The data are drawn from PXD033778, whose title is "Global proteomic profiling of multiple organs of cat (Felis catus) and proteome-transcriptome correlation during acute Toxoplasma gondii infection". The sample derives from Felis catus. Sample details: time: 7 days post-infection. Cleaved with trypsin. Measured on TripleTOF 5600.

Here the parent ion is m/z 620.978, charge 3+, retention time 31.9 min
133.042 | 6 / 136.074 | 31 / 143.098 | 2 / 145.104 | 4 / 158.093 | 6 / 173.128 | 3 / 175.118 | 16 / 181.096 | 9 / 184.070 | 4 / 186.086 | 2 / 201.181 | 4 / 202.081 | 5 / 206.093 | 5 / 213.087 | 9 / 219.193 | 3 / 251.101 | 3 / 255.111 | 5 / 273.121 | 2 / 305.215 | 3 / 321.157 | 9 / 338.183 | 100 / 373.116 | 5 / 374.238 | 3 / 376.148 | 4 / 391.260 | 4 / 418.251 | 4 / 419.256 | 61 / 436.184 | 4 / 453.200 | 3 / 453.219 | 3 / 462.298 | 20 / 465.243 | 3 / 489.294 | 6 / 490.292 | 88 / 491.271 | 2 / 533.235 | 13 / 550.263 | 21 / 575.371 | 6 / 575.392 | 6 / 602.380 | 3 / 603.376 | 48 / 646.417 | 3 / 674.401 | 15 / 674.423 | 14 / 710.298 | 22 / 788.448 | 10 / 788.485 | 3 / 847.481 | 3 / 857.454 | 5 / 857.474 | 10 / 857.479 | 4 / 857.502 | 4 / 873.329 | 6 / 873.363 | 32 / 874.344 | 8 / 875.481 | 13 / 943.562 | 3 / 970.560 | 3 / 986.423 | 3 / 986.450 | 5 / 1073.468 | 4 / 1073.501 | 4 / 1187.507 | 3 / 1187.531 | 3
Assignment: [+304.2054]-NALANSLYC[+57.0215]PDYR - 99%
Monoisotopic mass: 1859.9143 Da
Matched intensity: 81%
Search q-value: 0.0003
From protein: Ubiquinol-cytochrome c reductase core protein 2 (UQCRC2, A0ABI7YQ76)
Species: Felis catus
Measured neutral mass: 1859.912 Da
Order not fixed by the main ion series: P10-D11
Explained peaks: 133.04 is imm(C(cam)); 136.07 is imm(Y); 158.09 is y(1)-NH3; 175.12 is y(1); 184.07 is internal-NS-H2O; 186.09 is internal-AN; 202.08 is internal-NS; 213.09 is internal-PD; 255.11 is internal-ANS-H2O; 273.12 is internal-ANS; 305.22 is whole tag; 321.16 is y(2)-NH3; 338.18 is y(2); 373.12 is internal-C[+57.0215]PD; 376.15 is internal-PDY; 391.26 is a(1); 419.26 is b(1); 436.18 is y(3)-NH3; 462.30 is a(2); 490.29 is b(2); 533.24 is y(4)-NH3; 550.26 is y(4); 575.39 is a(3); 603.38 is b(3); 646.42 is a(4); 674.42 is b(4); 710.30 is y(5); 788.45 is b(5); 857.48 is b(6)-H2O; 873.36 is y(6); 875.48 is b(6); 970.56 is b(7)-H2O; 986.45 is y(7); 1073.47 is y(8); 1187.51 is y(9)